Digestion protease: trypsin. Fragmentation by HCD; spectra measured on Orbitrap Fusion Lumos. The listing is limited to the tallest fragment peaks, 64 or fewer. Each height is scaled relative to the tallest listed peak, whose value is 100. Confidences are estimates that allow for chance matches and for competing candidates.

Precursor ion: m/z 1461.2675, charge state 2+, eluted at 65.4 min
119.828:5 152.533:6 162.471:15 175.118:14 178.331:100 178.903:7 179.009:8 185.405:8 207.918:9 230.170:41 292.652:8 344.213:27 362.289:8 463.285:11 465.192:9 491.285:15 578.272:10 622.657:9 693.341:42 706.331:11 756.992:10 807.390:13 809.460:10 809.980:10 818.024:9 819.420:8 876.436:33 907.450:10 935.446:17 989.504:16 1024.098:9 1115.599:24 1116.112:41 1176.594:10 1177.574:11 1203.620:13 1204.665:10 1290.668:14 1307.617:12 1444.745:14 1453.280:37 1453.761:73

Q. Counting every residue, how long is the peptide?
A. Length: 22 residues.

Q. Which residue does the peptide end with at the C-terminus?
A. Arginine, i.e. R.

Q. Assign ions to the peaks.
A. 693.341 b4, 230.170 cleaved tag, 876.436 y8, 344.213 b1, 935.446 b6, 989.504 y9, 491.285 b2, 175.118 y1, 807.390 b5, 463.285 a2, 706.331 y6, 1176.594 b8, 907.450 a6, 578.272 y5, 819.420 y7

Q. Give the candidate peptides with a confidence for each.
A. [TMT6plex]-NFSDNQLQEGK[TMT6plex]NVIGLQMGTNR
Confidence: 0.99
Could also be: none

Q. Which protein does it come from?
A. Transgelin-2 (TAGLN2, P37802), residues 161 to 182.

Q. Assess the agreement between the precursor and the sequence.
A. Calc. m/z 1461.2688, error -0.9 ppm.